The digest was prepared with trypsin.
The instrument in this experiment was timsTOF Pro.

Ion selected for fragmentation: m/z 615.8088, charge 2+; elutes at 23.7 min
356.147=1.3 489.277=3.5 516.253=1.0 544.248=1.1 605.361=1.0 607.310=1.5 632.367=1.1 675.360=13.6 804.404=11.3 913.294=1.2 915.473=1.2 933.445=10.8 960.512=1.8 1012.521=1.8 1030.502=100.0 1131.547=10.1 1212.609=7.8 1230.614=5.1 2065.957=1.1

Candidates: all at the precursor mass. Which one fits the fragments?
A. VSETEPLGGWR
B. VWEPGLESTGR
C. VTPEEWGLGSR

It's C: VTPEEWGLGSR.

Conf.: 99%
Peak annotations: {"356.147": "internal PEE", "489.277": "y_5", "675.360": "y_6", "804.404": "y_7", "933.445": "y_8", "1030.502": "y_9", "1131.547": "y_10", "1230.614": "precursor"}